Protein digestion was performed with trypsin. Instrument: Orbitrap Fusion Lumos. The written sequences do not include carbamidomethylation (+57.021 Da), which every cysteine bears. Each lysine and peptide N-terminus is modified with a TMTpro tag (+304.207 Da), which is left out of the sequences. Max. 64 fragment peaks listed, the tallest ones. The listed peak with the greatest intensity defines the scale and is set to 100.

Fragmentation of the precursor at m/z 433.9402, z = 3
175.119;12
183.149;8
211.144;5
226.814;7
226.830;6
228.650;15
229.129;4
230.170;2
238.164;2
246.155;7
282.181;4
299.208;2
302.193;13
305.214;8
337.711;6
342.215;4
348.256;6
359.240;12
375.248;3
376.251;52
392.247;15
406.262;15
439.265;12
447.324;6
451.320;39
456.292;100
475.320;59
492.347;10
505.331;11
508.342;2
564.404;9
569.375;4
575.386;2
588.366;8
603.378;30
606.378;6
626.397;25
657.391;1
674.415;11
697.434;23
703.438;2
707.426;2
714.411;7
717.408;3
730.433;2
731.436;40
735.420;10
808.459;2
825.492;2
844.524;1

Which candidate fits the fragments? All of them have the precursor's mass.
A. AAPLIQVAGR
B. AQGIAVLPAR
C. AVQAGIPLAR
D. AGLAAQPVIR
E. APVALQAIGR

Answer: C

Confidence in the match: 99%
Marked peaks:
175.12 y1
183.15 internal IP-CO
211.14 internal IP
228.65 y4 2+
229.13 y2-NH3
246.16 y2
282.18 internal PLA
305.21 cleaved tag
342.22 y3-NH3
348.26 a1
359.24 y3
376.25 b1
439.27 y4-NH3
447.32 a2
456.29 y4
475.32 b2
569.38 y5
575.39 a3
603.38 b3
626.40 y6
657.39 b4-NH3
674.42 b4
697.43 y7
703.44 a5
714.41 b5-NH3
731.44 b5
808.46 y8-NH3
825.49 y8
844.52 b6